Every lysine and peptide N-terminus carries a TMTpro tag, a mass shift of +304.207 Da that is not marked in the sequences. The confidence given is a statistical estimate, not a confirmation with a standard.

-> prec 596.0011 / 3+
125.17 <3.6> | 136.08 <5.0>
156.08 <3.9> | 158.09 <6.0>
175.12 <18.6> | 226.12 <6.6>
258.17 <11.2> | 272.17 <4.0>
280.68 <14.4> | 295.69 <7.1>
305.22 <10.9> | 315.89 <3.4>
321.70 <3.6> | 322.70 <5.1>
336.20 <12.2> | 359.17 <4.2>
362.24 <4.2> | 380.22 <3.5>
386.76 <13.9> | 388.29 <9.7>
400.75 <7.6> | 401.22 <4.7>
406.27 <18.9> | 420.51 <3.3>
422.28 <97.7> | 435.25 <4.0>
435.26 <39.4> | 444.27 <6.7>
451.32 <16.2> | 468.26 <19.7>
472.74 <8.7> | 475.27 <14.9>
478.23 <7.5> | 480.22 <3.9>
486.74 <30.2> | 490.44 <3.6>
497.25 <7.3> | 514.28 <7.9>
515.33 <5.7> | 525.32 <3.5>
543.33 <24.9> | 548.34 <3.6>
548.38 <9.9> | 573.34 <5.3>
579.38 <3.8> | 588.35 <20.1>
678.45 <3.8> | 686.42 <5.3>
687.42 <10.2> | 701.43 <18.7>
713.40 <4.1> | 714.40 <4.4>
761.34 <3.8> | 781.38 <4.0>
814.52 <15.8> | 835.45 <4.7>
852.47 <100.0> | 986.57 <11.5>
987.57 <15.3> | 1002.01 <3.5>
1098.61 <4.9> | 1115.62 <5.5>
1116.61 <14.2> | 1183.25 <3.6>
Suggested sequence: THQEGDILLVNSR
Posterior probability: 0.99
Competing matches: none
Modifications: only the fixed ones | Elemental formula: C70[13C]7H129N21[15N]2O25 | Matched intensity: 31% | Bonds covered: 9 of 12 | Order not shown by the fragments: G5-D6, V10-S12
Peaks accounted for:
125.17 <3.6> (unknown) | 136.08 <5.0> (unknown)
156.08 <3.9> (unknown) | 158.09 <6.0> (y1-NH3)
175.12 <18.6> (y1) | 226.12 <6.6> (unknown)
258.17 <11.2> (unknown) | 272.17 <4.0> (b2++)
280.68 <14.4> (unknown) | 295.69 <7.1> (unknown)
305.22 <10.9> (cleaved tag) | 315.89 <3.4> (unknown)
321.70 <3.6> (unknown) | 322.70 <5.1> (unknown)
336.20 <12.2> (b3++) | 359.17 <4.2> (y3-NH3)
362.24 <4.2> (unknown) | 380.22 <3.5> (unknown)
386.76 <13.9> (unknown) | 388.29 <9.7> (unknown)
400.75 <7.6> (unknown) | 401.22 <4.7> (unknown)
406.27 <18.9> (b1) | 420.51 <3.3> (unknown)
422.28 <97.7> (unknown) | 435.25 <4.0> (unknown)
435.26 <39.4> (unknown) | 444.27 <6.7> (unknown)
451.32 <16.2> (unknown) | 468.26 <19.7> (unknown)
472.74 <8.7> (unknown) | 475.27 <14.9> (y4)
478.23 <7.5> (b6-NH3++) | 480.22 <3.9> (unknown)
486.74 <30.2> (b6++) | 490.44 <3.6> (unknown)
497.25 <7.3> (unknown) | 514.28 <7.9> (unknown)
515.33 <5.7> (a2) | 525.32 <3.5> (b2-H2O)
543.33 <24.9> (b2) | 548.34 <3.6> (unknown)
548.38 <9.9> (unknown) | 573.34 <5.3> (unknown)
579.38 <3.8> (unknown) | 588.35 <20.1> (y5)
678.45 <3.8> (unknown) | 686.42 <5.3> (unknown)
687.42 <10.2> (unknown) | 701.43 <18.7> (y6)
713.40 <4.1> (unknown) | 714.40 <4.4> (unknown)
761.34 <3.8> (unknown) | 781.38 <4.0> (unknown)
814.52 <15.8> (y7) | 835.45 <4.7> (unknown)
852.47 <100.0> (unknown) | 986.57 <11.5> (y9)
987.57 <15.3> (unknown) | 1002.01 <3.5> (unknown)
1098.61 <4.9> (unknown) | 1115.62 <5.5> (y10)
1116.61 <14.2> (unknown) | 1183.25 <3.6> (unknown)

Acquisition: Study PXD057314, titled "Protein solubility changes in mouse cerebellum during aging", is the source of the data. The biological source of the sample is Mus musculus. Sample details: run type: fraction series; material: cerebellum; fraction: 54. The sample was digested using trypsin. Run on Orbitrap Exploris 480, fragmented with HCD.